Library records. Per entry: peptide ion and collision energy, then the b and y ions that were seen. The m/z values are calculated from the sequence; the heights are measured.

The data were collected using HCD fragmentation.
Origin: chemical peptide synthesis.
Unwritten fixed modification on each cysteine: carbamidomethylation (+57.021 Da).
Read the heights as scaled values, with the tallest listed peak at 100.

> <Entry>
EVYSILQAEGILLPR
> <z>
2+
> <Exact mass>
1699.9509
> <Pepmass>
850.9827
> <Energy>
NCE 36
[175.119,16] y1
[229.118,43] b2
[272.172,62] y2
[385.256,27] y3
[392.182,11] b3
[479.214,9] b4
[498.340,22] y4
[592.298,3] b5
[611.424,6] y5
[668.445,51] y6
[705.382,1] b6
[797.488,33] y7
[868.525,63] y8
[996.584,67] y9
[1109.668,100] y10
[1222.752,17] y11
[1309.784,25] y12
[1472.847,10] y13

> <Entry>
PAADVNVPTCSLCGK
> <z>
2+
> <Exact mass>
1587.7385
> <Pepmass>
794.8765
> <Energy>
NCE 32
[147.113,3] y1
[169.097,23] b2
[204.134,6] y2
[240.134,14] b3
[355.161,54] b4
[364.165,17] y3
[454.230,15] b5
[461.710,1] y8²⁺
[477.249,6] y4
[564.281,8] y5
[568.273,17] b6
[667.341,18] b7
[724.312,8] y6
[825.359,5] y7
[922.412,100] y8
[1021.481,11] y9
[1135.523,16] y10
[1234.592,6] y11
[1349.619,4] y12
[1420.656,5] y13
[1491.693,2] y14

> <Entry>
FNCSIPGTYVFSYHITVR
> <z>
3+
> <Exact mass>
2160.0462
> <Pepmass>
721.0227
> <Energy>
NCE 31
[175.119,14] y1
[262.119,21] b2
[375.235,6] y3
[422.149,8] b3
[488.319,9] y4
[509.181,6] b4
[625.378,10] y5
[642.840,5] y10²⁺
[721.875,11] y12²⁺
[770.401,100] y13²⁺
[788.441,7] y6
[826.943,8] y14²⁺
[875.473,26] y7
[950.475,6] y16²⁺
[1022.542,62] y8
[1121.610,20] y9
[1284.674,7] y10
[1442.743,10] y12
[1539.795,14] y13

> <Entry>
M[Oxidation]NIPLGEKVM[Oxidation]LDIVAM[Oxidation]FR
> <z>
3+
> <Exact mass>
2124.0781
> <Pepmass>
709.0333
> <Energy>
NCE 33
[175.119,6] y1
[262.086,100] b2
[322.187,3] y2
[375.170,81] b3
[434.223,1] y7²⁺
[469.223,3] y3
[540.260,10] y4
[639.328,10] y5
[677.865,7] y11²⁺
[742.386,2] y12²⁺
[752.412,11] y6
[770.897,14] y13²⁺
[827.439,8] y14²⁺
[867.439,15] y7
[875.965,63] y15²⁺
[932.507,3] y16²⁺
[980.523,12] y8
[1127.559,10] y9
[1226.627,8] y10
[1354.722,2] y11

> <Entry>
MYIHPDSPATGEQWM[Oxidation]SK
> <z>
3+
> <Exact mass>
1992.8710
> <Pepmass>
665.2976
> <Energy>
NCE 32
[147.113,34] y1
[234.145,52] y2
[295.111,47] b2
[348.163,15] y5²⁺
[379.171,4] b6²⁺
[381.180,60] y3
[408.195,9] b3
[412.684,1] y6²⁺
[422.687,16] b7²⁺
[441.195,5] y7²⁺
[471.213,21] b8²⁺
[491.719,15] y8²⁺
[506.731,6] b9²⁺
[527.237,1] y9²⁺
[545.254,88] b4
[557.255,9] b10²⁺
[567.260,100] y4
[575.763,9] y10²⁺
[585.766,2] b11²⁺
[642.307,4] b5
[650.287,4] b12²⁺
[695.318,59] y5
[714.317,4] b13²⁺
[725.319,6] y13²⁺
[757.334,16] b6
[793.849,3] y14²⁺
[807.356,6] b14²⁺
[824.361,30] y6
[844.366,90] b7
[850.391,3] y15²⁺
[881.382,83] y7
[931.923,3] y16²⁺
[941.419,3] b8
[982.430,49] y8
[1012.456,59] b9
[1053.467,10] y9
[1113.503,7] b10
[1150.520,4] y10
[1170.525,8] b11
[1237.552,2] y11
[1299.567,7] b12
[1427.626,3] b13
[1449.631,4] y13

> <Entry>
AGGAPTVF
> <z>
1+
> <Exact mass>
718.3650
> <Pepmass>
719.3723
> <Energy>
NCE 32
[166.086,6] y1
[186.087,29] b3
[257.124,38] b4
[265.155,37] y2
[354.177,9] b5
[455.225,11] b6
[463.255,100] y4
[534.292,3] y5
[554.293,12] b7

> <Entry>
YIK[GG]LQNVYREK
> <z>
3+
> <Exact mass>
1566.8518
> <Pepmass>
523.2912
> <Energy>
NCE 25
[147.113,2] y1
[277.155,11] b2
[298.164,1] y4²⁺
[347.698,2] y5²⁺
[380.721,2] b5²⁺
[404.719,3] y6²⁺
[432.257,2] y3
[437.743,3] b6²⁺
[468.749,5] y7²⁺
[487.277,2] b7²⁺
[519.293,5] b3
[525.291,19] y8²⁺
[595.320,24] y4
[632.377,2] b4
[646.359,100] y9²⁺
[646.859,63] b9²⁺
[694.388,7] y5
[702.902,19] y10²⁺
[711.380,3] b10²⁺
[760.435,2] b5
[808.431,8] y6
[874.478,4] b6
[936.490,2] y7

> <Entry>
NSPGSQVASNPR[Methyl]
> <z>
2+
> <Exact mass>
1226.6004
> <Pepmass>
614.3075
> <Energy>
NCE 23
[202.082,4] b2
[286.187,2] y2
[400.230,1] y3
[487.262,3] y4
[513.770,100] y10²⁺
[557.286,6] y11²⁺
[558.299,6] y5
[657.368,5] y6
[670.315,2] b7
[785.426,3] y7
[872.458,1] y8
[929.480,2] y9
[1026.533,8] y10

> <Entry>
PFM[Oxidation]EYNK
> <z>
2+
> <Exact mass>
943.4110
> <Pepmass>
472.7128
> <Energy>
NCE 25
[147.113,20] y1
[245.128,38] b2
[261.156,14] y2
[350.652,2] y5²⁺
[392.164,20] b3
[424.186,7] y6²⁺
[424.219,11] y3
[521.206,25] b4
[553.262,19] y4
[684.270,16] b5
[700.297,87] y5
[798.313,13] b6
[847.365,100] y6

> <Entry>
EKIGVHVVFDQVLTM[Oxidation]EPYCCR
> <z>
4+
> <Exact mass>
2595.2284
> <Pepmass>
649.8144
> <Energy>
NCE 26
[175.119,7] y1
[335.150,4] y2
[371.229,2] b3
[378.152,27] y5²⁺
[382.227,2] b7²⁺
[442.673,2] y6²⁺
[495.180,9] y3
[516.191,8] y7²⁺
[522.628,7] b14³⁺
[562.809,4] b10²⁺
[566.715,7] y8²⁺
[614.654,2] b16³⁺
[623.257,3] y9²⁺
[626.838,49] b11²⁺
[658.244,12] y4
[676.372,46] b12²⁺
[732.914,22] b13²⁺
[755.296,100] y5
[763.446,4] b7
[783.438,8] b14²⁺
[856.956,4] b15²⁺
[884.339,26] y6
[921.477,7] b16²⁺
[1031.374,9] y7
[1132.422,14] y8
[1252.668,3] b11
[1351.737,2] b12

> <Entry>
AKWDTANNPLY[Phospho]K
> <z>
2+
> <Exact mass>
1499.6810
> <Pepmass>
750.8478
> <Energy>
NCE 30
[147.113,13] y1
[200.139,72] b2
[386.219,32] b3
[390.142,59] y2
[451.212,5] b8²⁺
[499.738,3] b9²⁺
[500.729,1] y8²⁺
[501.246,23] b4
[503.227,8] y3
[556.280,2] b10²⁺
[600.279,100] y4
[602.293,10] b5
[651.282,11] y10²⁺
[673.330,8] b6
[677.795,3] b11²⁺
[714.322,26] y5
[715.329,39] y11²⁺
[787.373,7] b7
[828.365,29] y6
[899.402,34] y7
[901.416,25] b8
[998.469,3] b9
[1000.450,52] y8
[1111.553,12] b10
[1115.477,59] y9
[1301.556,79] y10
[1354.583,4] b11

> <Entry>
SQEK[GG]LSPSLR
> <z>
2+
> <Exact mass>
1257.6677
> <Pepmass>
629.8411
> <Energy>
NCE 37
[175.119,24] y1
[216.098,37] b2
[280.164,2] y5²⁺
[288.203,3] y2
[345.140,7] b3
[375.235,5] y3
[457.775,3] y7²⁺
[472.288,56] y4
[559.320,96] y5
[586.325,3] y9²⁺
[587.278,3] b4
[672.404,100] y6
[700.362,2] b5
[914.542,34] y7
[1043.584,49] y8